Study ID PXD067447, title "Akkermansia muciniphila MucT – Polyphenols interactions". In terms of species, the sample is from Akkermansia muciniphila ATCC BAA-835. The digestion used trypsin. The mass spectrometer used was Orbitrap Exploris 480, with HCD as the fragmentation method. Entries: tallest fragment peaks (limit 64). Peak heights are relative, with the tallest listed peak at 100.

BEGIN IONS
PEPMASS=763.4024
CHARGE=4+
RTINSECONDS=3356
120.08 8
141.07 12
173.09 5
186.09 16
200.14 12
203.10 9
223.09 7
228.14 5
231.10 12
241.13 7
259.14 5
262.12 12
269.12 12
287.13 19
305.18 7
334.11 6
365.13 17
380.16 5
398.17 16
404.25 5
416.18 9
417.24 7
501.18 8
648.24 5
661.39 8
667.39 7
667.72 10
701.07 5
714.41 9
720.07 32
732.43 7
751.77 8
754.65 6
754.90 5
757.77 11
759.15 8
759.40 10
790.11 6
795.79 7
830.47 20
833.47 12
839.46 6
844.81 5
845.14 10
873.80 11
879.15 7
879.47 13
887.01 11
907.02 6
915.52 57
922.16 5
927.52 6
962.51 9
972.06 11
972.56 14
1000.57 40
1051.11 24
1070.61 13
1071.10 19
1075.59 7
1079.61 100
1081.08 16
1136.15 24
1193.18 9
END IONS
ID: GGATECFNLGTGLGLSVREILETAEKVTGK
Confidence: 99%
Share of listed intensity explained: 86%
From protein: UDP-glucose 4-epimerase (Amuc_1125, B2UR66)
Residues: 244-273
Measured neutral mass: 3049.580 Da
Stretches of unproven order: G1-A3, S16-I20, E25-K26, T28-K30
Identified fragments: 120.08: immonium F; 173.09: int AT; 186.09: b(3); 200.14: int NL-CO; 203.10: int TE-CO; 228.14: int NL; 231.10: int TE; 259.14: a(4); 262.12: int FN; 269.12: b(4)-H2O; 287.13: b(4); 305.18: y(3); 334.11: int TEC; 365.13: int CFN; 398.17: b(5)-H2O; 404.25: y(4); 416.18: b(5); 417.24: y(8)++; 501.18: b(6)-H2O; 648.24: b(7)-H2O; 661.39: y(6); 667.39: y(19)+++; 667.72: y(19)+++ isotope; 701.07: y(20)+++; 720.07: y(21)+++; 732.43: y(7); 757.77: y(22)+++; 759.15: precursor-NH3++++; 759.40: precursor-NH3++++ isotope; 795.79: y(23)+++; 830.47: y(15)++; 833.47: y(8); 844.81: y(24)+++; 845.14: y(24)+++ isotope; 879.15: y(25)+++; 887.01: y(16)++; 907.02: y(17)-NH3++; 915.52: y(17)++; 922.16: y(26)+++; 962.51: y(9); 972.06: y(18)++; 972.56: y(18)++ isotope; 1000.57: y(19)++; 1051.11: y(20)++; 1070.61: y(21)-H2O++; 1071.10: y(21)-NH3++; 1075.59: y(10); 1079.61: y(21)++; 1136.15: y(22)++; 1193.18: y(23)++